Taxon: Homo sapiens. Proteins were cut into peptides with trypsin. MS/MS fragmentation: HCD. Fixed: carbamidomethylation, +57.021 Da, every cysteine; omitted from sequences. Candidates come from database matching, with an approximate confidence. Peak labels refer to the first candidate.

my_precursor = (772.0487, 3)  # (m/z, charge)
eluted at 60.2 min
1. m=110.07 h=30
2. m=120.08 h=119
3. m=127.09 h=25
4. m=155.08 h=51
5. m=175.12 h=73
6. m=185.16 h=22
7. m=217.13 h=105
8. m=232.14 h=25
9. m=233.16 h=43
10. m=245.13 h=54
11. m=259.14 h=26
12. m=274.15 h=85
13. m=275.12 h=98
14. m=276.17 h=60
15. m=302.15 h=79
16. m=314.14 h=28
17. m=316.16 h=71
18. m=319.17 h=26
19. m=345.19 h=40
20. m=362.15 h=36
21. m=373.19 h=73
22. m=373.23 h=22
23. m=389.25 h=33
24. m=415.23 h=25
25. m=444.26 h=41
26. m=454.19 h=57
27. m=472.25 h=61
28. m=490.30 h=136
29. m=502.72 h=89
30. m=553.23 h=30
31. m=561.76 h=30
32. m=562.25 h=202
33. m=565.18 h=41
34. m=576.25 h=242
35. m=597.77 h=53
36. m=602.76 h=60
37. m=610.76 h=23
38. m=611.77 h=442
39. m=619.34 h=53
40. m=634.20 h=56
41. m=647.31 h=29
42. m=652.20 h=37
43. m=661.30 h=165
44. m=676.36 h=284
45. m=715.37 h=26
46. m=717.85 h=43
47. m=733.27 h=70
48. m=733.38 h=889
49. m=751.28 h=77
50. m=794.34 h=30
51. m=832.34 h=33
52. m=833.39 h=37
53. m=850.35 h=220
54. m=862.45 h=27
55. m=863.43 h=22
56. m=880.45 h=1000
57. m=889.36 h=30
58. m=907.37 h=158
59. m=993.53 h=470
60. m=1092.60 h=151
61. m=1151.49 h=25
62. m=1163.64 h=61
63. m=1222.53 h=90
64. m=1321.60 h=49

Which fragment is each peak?
110.07	imm. H
120.08	imm. F
127.09	internal-GP-CO
155.08	internal-GP
175.12	y_1
217.13	internal-PF-CO
245.13	internal-PF
259.14	y_2-NH3
276.17	y_2
302.15	internal-GPF
316.16	internal-PFA
373.19	internal-GPFA
389.25	y_3
415.23	internal-PFAV
454.19	b_8²⁺
490.30	y_4
502.72	b_9²⁺
565.18	b_4
576.25	b_10²⁺
602.76	b_11-H2O²⁺
611.77	b_11²⁺
619.34	y_5
634.20	b_5-H2O
661.30	b_12²⁺
676.36	y_6
715.37	y_7-H2O
717.85	b_13²⁺
733.27	b_6-H2O
733.38	y_7
751.28	b_6
832.34	b_7-H2O
850.35	b_7
862.45	y_8-H2O
863.43	y_8-NH3
880.45	y_8
889.36	b_8-H2O
907.37	b_8
993.53	y_9
1092.60	y_10
1151.49	b_10
1163.64	y_11
1222.53	b_11
1321.60	b_12

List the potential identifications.
(+43.01)-HHSCSVVGPFAVLFGGETLTR 99%

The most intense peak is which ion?
The ion y_8 gives the peak at m/z 880.45; it corresponds to the last 8 residues (FGGETLTR), charge 1+.

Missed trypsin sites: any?
Count: 0.

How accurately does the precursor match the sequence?
m/z (calc) = 772.0514; error = -3.5 ppm.